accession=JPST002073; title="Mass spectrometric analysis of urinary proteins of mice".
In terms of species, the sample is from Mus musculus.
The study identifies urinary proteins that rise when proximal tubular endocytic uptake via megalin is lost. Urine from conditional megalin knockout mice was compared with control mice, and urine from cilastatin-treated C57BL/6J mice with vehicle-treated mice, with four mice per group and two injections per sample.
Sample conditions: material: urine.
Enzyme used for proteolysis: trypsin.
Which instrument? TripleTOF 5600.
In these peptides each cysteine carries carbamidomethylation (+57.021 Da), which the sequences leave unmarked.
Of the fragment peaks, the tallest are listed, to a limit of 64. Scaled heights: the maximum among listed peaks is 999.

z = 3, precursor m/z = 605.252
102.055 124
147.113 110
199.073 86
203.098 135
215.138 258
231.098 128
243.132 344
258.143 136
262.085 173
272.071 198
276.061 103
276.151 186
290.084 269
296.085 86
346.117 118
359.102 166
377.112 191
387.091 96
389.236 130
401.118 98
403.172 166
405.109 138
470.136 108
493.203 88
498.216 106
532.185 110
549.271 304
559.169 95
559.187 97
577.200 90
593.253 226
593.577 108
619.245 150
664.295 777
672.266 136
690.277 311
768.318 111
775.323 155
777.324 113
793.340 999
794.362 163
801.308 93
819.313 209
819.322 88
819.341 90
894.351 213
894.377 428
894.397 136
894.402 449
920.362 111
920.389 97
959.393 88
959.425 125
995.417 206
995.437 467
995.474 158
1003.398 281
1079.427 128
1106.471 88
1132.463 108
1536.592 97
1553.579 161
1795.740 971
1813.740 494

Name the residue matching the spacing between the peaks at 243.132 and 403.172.
A difference of 160.040 is observed; it matches cysteine (C) with carbamidomethylation, residue mass 160.031.

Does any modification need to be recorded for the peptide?
No, nothing to report.

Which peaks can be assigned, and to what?
immonium E 102.055, y_1 147.113, a_2 215.138, int(ET) 231.098, b_2 243.132, y_2-H2O 258.143, y_2 276.151, int(CES-H2O) 359.102, int(CES) 377.112, y_3 389.236, b_3 403.172, int(EDC) 405.109, y_8++ 498.216, y_4 549.271, b_5 619.245, y_5 664.295, b_6-H2O 672.266, b_6 690.277, y_6-H2O 775.323, y_13-H2O++ 777.324, y_6 793.340, b_7-H2O 801.308, b_7 819.322, y_7 894.397, b_8 920.362, y_8 995.437, b_9-H2O 1003.398, y_9-H2O 1106.471, b_10-H2O 1132.463, y_13-H2O 1553.579, prec 1813.740

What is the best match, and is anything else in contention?
1. IECESAETTEDCIEK, probability 99%

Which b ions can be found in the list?
b2, b3, b5, b6, b7 and b8.

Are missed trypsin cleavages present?
The peptide contains none.

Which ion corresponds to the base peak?
That's y_6 at m/z 793.340, in other words the last 6 residues (EDCIEK), charge 1+.

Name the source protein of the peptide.
Serotransferrin (Tf, Q921I1), residues 384 to 398 (shared; other genes: 1).